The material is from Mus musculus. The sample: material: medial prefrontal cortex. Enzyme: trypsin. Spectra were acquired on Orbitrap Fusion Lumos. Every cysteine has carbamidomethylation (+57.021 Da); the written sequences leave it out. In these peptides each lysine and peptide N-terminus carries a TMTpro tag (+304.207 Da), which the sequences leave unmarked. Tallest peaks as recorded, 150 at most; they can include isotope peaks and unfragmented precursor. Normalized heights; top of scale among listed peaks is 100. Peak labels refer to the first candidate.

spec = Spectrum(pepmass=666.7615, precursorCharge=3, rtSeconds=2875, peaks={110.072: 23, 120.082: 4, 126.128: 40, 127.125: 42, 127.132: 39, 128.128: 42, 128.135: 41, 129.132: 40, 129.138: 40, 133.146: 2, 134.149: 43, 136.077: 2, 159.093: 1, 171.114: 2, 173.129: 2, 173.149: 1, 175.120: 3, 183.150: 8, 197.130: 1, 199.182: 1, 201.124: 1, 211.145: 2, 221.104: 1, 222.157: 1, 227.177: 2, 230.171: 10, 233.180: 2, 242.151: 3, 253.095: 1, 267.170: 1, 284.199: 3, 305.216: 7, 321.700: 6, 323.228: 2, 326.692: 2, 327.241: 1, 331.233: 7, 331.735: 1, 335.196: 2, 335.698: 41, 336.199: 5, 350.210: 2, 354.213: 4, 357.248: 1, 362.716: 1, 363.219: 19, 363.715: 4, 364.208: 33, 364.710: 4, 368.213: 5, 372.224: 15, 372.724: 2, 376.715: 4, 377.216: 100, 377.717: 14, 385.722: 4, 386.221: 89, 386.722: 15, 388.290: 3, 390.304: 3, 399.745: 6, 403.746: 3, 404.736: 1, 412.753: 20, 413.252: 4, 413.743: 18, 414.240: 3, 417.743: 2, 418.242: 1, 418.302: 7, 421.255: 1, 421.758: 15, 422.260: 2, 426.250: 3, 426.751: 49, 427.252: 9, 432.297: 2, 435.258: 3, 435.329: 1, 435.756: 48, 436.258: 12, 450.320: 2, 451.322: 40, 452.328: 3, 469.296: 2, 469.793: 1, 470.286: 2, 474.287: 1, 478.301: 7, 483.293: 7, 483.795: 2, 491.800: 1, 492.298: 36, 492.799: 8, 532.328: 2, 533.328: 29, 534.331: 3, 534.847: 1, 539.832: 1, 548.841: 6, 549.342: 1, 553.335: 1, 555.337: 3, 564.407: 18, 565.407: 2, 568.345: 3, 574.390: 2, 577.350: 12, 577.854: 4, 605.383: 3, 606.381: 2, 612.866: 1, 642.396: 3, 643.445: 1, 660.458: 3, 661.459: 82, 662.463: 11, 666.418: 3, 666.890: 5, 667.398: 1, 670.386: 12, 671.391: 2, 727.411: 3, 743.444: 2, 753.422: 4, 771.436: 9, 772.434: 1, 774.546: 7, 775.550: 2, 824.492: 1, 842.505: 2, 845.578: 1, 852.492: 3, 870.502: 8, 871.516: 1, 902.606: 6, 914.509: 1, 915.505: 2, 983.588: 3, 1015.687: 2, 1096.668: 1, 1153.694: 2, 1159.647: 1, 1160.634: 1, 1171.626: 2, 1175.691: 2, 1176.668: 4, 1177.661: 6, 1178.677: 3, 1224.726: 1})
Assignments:
y1 +K	451.322
y2 +L	564.407
y3 +P	661.459
y3^2	331.233
y4 +L	774.546
y5 +A	845.578
y6 +G	902.606
y7 +L	1015.687
b1 +I	418.302
b2 +D	533.328
b3 +H	670.386
b3^2	335.698
b4 +T	771.436
b4^2	386.221
b5 +V	870.502
b5^2	435.756
b6 +L	983.588
b6^2	492.298
b7 +L	1096.668
b7^2	548.841
b8 +G	1153.694
b8^2	577.350
b9 +A	1224.726
b9^2	612.866
y3-H2O	643.445
b3-H2O^2	326.692
b4-H2O	753.422
b4-H2O^2	377.216
b5-H2O	852.492
b5-H2O^2	426.751
b6-H2O^2	483.293
b7-H2O^2	539.832
b8-H2O^2	568.345
a1	390.304
a3	642.396
a4	743.444
a5	842.505
internal LG	171.114
internal TV-CO	173.129
internal LP-CO	183.150
internal LL-CO	199.182
internal TV	201.124
internal LP	211.145
internal LL	227.177
internal LGA	242.151
internal DH	253.095
internal LLG	284.199
imm H	110.072
tag ion	305.216
tag reporter	126.128
tag reporter	127.125
tag reporter	127.132
tag reporter	128.128
tag reporter	128.135
tag reporter	129.132
tag reporter	129.138
tag reporter	133.146
tag reporter	134.149
y3^2 isotope	331.735
b3^2 isotope	336.199
b4-H2O^2 isotope	377.717
b4^2 isotope	386.722
b5-H2O^2 isotope	427.252
b5^2 isotope	436.258
y1 isotope	452.328
b6-H2O^2 isotope	483.795
b6^2 isotope	492.799
b2 isotope	534.331
b7^2 isotope	549.342
y2 isotope	565.407
b8^2 isotope	577.854
y3 isotope	662.463
b3 isotope	671.391
b4 isotope	772.434
y4 isotope	775.550
Putative IDs:
* IDHTVLLGALPLK (99%)
Theoretical neutral mass: 1997.2534 Da | Share of listed intensity explained: 79% | Bonds covered: 12 of 12 | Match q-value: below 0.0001 | Protein's organism: Mus musculus | Precursor neutral mass: 1997.263 Da